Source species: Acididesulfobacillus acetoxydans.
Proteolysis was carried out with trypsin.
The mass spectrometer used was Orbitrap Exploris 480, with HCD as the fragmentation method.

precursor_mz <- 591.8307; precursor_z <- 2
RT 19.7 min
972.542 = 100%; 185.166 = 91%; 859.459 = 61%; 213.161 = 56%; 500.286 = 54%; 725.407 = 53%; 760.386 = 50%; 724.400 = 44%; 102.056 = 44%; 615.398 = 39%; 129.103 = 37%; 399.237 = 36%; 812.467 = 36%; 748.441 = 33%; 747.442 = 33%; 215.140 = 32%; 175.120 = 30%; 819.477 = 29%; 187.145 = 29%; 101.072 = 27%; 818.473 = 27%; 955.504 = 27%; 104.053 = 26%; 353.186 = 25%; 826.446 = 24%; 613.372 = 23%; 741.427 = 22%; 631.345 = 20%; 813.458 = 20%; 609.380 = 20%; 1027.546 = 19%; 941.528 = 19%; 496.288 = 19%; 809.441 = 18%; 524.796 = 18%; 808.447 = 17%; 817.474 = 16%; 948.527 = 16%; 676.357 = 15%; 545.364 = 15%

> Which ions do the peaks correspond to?
y1 +R at 175.120, y4 +PEV at 500.286, y5 +I at 613.372, y6 +Q at 741.427, y7 +A at 812.467, y6-NH3 at 724.400, b3-H2O at 353.186, a1 at 102.056, a2 at 215.140, Imm-Q at 101.072

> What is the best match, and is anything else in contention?
EIQAQIPEVR (prob. 0.99)
Probably co-isolated: RIEPLDTEAMAQIRK/3 at m/z 590.99, with b3 at 399.237, b4 at 496.288, y5 at 615.398, y7 at 817.474